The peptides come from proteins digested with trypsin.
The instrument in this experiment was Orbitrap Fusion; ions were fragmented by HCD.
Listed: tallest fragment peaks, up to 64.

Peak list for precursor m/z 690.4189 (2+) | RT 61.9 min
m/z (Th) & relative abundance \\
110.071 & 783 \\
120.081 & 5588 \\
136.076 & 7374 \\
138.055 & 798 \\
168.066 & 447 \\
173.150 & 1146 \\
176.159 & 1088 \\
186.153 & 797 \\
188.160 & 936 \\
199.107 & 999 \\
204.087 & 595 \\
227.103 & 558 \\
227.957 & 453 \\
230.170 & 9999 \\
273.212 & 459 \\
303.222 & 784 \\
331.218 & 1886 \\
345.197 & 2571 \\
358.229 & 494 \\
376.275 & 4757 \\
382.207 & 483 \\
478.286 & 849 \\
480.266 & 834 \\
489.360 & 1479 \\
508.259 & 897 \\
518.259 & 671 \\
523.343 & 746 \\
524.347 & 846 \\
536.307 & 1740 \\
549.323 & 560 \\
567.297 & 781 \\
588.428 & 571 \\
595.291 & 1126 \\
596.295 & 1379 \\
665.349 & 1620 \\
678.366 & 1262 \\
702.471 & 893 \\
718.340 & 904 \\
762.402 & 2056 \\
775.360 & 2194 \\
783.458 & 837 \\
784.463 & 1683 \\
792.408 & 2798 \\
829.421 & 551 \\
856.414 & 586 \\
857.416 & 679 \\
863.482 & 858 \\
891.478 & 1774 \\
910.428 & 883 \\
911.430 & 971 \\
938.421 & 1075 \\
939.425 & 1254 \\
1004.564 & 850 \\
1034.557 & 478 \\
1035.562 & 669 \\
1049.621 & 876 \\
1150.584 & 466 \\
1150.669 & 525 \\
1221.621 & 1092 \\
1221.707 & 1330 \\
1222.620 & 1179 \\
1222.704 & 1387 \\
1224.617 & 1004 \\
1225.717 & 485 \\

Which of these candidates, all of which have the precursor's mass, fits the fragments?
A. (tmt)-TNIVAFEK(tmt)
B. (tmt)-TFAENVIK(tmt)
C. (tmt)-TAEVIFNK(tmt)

Answer: B, (tmt)-TFAENVIK(tmt). Matches among the b and y ions: 4 for A, 12 for B and 4 for C.

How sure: 99%
Peak annotations: 120.08 imm. F, 230.17 whole tag, 303.22 a1, 331.22 b1, 376.28 y1, 478.29 b2, 489.36 y2, 549.32 b3, 588.43 y3, 678.37 b4, 702.47 y4, 792.41 b5, 863.48 a6, 891.48 b6, 1004.56 b7, 1049.62 y7